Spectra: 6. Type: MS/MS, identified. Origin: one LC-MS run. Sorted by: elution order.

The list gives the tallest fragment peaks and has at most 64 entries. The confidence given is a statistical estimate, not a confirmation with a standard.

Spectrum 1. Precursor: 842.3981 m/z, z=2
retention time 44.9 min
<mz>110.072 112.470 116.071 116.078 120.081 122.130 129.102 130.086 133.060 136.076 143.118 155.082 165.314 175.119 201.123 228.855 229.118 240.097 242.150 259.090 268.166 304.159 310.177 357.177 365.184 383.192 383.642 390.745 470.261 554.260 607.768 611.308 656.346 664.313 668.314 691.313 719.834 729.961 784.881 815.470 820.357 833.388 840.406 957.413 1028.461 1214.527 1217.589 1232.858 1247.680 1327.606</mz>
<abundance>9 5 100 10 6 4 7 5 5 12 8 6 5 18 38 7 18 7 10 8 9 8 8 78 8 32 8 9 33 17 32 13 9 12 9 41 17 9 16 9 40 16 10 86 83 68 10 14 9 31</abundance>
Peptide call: DLQLWAHEHSYER, very high, 99%
Modifications: none
Protein: Acid phosphatase type 7 (ACP7, Q6ZNF0)
Fragment annotation: [(957.413, "y7"), (1028.461, "y8"), (357.177, "b3"), (1214.527, "y9"), (691.313, "y5"), (820.357, "y6"), (201.123, "a2"), (470.261, "b4"), (607.768, "y9^2+"), (1327.606, "y10"), (175.119, "y1"), (229.118, "b2"), (554.260, "y4"), (719.834, "y11-17^2+"), (784.881, "y12^2+"), (833.388, "prec-18^2+"), (136.076, "imm. Y"), (664.313, "y10^2+"), (1217.589, "b10"), (242.150, "int. LQ"), (110.072, "imm. H"), (656.346, "b5"), (304.159, "y2")]

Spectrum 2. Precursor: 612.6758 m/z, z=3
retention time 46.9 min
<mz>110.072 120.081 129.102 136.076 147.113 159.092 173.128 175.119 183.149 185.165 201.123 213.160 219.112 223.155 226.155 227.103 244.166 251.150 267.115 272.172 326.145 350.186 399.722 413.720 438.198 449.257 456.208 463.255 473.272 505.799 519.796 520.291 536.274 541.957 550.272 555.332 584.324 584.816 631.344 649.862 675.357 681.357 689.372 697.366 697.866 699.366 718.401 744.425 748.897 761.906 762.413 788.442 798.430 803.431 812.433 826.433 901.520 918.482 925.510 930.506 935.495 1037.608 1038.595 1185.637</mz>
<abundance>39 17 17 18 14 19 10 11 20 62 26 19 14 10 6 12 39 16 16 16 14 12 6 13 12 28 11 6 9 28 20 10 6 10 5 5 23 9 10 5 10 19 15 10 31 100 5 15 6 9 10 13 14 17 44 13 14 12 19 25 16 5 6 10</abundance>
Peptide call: LVTSHIHLHVPEGATPK, very high, 99%
Modifications: none
Protein: Lon protease homolog, mitochondrial (LONP1, P36776)
Fragment annotation: [(699.366, "y7"), (185.165, "a2"), (812.433, "y15^2+"), (244.166, "y2"), (110.072, "imm. H"), (201.123, "int. VT"), (519.796, "b9^2+"), (213.160, "b2"), (681.357, "y7-18"), (129.102, "y1-18"), (803.431, "y15-18^2+"), (251.150, "int. HI"), (935.495, "y9"), (798.430, "y8"), (147.113, "y1"), (326.145, "int. TSH"), (901.520, "b8"), (788.442, "b7"), (350.186, "y7^2+"), (227.103, "int. PE"), (456.208, "int. PEGAT"), (173.128, "int. VT-28"), (541.957, "y15^3+"), (520.291, "b5-18"), (762.413, "y14^2+ isotope"), (1185.637, "y11"), (223.155, "int. HI-28"), (473.272, "y5"), (761.906, "y14^2+"), (399.722, "y8^2+"), (226.155, "y2-18"), (649.862, "y12^2+")]

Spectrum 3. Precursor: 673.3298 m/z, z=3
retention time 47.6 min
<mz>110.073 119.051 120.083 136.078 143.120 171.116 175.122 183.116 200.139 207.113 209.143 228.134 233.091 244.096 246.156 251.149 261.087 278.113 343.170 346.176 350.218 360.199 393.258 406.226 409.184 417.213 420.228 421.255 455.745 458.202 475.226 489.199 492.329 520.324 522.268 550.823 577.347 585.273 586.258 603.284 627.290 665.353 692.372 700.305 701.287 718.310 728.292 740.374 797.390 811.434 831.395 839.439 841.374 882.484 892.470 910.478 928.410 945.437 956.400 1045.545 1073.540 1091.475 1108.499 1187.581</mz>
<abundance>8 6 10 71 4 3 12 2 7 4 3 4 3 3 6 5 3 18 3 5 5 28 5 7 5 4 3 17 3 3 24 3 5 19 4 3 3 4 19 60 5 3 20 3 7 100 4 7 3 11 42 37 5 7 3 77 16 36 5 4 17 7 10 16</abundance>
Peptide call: AVLHVGDFAYNLDQDNAR, very high, 99%
Modifications: none
Protein: Acid phosphatase type 7 (ACP7, Q6ZNF0)
Fragment annotation: [(718.310, "y6"), (910.478, "b9"), (136.078, "imm. Y"), (603.284, "y5"), (831.395, "y7"), (839.439, "b8"), (945.437, "y8"), (360.199, "y3"), (475.226, "y4"), (692.372, "b7"), (520.324, "b5"), (586.258, "y5-17"), (278.113, "int. YN"), (421.255, "b4"), (1073.540, "b10"), (1187.581, "b11"), (928.410, "y8-17"), (175.122, "y1"), (120.083, "imm. F"), (1108.499, "y9"), (110.073, "imm. H"), (701.287, "y6-17"), (1091.475, "y9-17"), (882.484, "a9"), (200.139, "int. NL-28"), (246.156, "y2"), (393.258, "a4"), (492.329, "a5"), (251.149, "int. LH"), (409.184, "int. HVGD"), (350.218, "int. VLH"), (228.134, "int. NL"), (585.273, "y5-18"), (1045.545, "a10"), (143.120, "a2"), (343.170, "y3-17"), (892.470, "b9-18"), (700.305, "y6-18"), (577.347, "b6"), (458.202, "y4-17"), (420.228, "b8^2+"), (455.745, "b9^2+")]

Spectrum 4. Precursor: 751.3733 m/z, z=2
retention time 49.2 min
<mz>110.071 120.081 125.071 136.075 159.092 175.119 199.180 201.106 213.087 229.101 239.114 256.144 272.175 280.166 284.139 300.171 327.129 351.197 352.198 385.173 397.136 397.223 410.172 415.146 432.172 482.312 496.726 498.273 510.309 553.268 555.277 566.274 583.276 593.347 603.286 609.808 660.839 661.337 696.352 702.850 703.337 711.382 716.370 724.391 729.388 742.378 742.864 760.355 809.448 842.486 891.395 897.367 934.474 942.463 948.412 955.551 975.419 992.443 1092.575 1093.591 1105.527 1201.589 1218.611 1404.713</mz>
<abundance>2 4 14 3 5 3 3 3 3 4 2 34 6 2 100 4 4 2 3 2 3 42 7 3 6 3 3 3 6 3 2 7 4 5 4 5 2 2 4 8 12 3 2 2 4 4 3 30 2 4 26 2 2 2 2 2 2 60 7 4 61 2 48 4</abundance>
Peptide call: PWIITMGHRPMY, very high, 99%
Modifications: none
Protein: Acid phosphatase type 7 (ACP7, Q6ZNF0)
Fragment annotation: [(284.139, "b2"), (1105.527, "y9"), (992.443, "y8"), (1218.611, "y10"), (397.223, "b3"), (256.144, "a2"), (760.355, "y6"), (891.395, "y7"), (703.337, "y5"), (702.850, "y11^2+"), (566.274, "y4"), (410.172, "y3"), (1092.575, "b9"), (510.309, "b4"), (272.175, "int. WI-28"), (159.092, "imm. W"), (593.347, "b5-18"), (609.808, "y10^2+"), (300.171, "int. WI"), (229.101, "int. PM"), (482.312, "a4"), (553.268, "y9^2+"), (496.726, "y8^2+"), (201.106, "int. PM-28"), (136.075, "imm. Y"), (742.864, "prec-17^2+"), (661.337, "b11^2+ isotope"), (110.071, "imm. H"), (724.391, "b6-18"), (660.839, "b11^2+"), (975.419, "y8-17"), (1201.589, "y10-17")]

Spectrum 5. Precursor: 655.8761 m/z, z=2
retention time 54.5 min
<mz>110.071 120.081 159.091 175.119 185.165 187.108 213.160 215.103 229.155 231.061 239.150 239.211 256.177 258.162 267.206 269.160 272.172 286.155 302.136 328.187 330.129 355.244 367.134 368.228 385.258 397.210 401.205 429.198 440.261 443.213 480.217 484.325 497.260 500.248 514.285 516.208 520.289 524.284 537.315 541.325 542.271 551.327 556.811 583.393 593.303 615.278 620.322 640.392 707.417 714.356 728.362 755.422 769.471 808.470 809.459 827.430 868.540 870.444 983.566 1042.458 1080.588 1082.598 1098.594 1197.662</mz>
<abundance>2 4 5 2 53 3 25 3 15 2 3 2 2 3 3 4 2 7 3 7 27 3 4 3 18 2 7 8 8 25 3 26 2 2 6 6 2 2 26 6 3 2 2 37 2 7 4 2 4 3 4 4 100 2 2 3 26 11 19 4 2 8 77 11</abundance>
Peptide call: IVDDVWVVRPL, very high, 99%
Modifications: none
Protein: Acid phosphatase type 7 (ACP7, Q6ZNF0)
Fragment annotation: [(769.471, "y6"), (1098.594, "y9"), (185.165, "a2"), (583.393, "y5"), (330.129, "int. VDD"), (868.540, "y7"), (484.325, "y4"), (213.160, "b2"), (443.213, "b4"), (983.566, "y8"), (385.258, "y3"), (229.155, "y2"), (1197.662, "y10"), (1082.598, "b9"), (429.198, "int. VDDV"), (328.187, "b3"), (286.155, "int. VW"), (541.325, "int. WVVR"), (516.208, "int. DDVW"), (159.091, "imm. W"), (728.362, "b6"), (258.162, "int. VW-28"), (355.244, "int. VVR"), (368.228, "y3-17"), (187.108, "int. VD-28"), (827.430, "b7"), (215.103, "int. VD"), (256.177, "int. VR"), (231.061, "int. DD"), (500.248, "int. DVWV"), (1080.588, "y9-18")]

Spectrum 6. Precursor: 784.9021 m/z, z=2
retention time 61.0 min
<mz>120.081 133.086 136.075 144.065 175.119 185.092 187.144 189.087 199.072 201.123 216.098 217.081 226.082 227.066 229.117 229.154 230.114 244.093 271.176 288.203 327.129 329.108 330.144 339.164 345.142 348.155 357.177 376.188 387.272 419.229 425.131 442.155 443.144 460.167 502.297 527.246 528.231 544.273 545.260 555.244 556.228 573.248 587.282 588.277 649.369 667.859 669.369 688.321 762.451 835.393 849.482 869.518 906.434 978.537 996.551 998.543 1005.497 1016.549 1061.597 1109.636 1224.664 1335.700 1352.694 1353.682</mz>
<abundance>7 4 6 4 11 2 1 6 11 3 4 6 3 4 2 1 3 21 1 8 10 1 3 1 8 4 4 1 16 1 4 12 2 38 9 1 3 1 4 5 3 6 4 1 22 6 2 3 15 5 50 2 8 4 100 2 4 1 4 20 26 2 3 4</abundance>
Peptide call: DTQDIFSLFDVLR, very high, 99%
Modifications: none
Protein: UDP-glucose:glycoprotein glucosyltransferase 1 (UGGT1, Q9NYU2)
Fragment annotation: [(996.551, "y8"), (849.482, "y7"), (460.167, "b4"), (1224.664, "y10"), (649.369, "y5"), (244.093, "int. QD"), (1109.636, "y9"), (387.272, "y3"), (762.451, "y6"), (442.155, "b4-18"), (175.119, "y1"), (199.072, "b2-18"), (327.129, "b3-18"), (502.297, "y4"), (345.142, "b3"), (288.203, "y2"), (120.081, "imm. F"), (573.248, "b5"), (217.081, "b2"), (189.087, "a2"), (667.859, "y11-18^2+"), (555.244, "b5-18"), (545.260, "a5"), (216.098, "int. QD-28"), (357.177, "int. QDI"), (978.537, "y8-18"), (230.114, "int. TQ"), (201.123, "int. SL"), (556.228, "b5-17"), (229.117, "int. DI"), (1335.700, "y11-17"), (443.144, "b4-17"), (271.176, "y2-17"), (376.188, "int. DIF")]

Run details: organism=Homo sapiens. How were the ions fragmented? By HCD.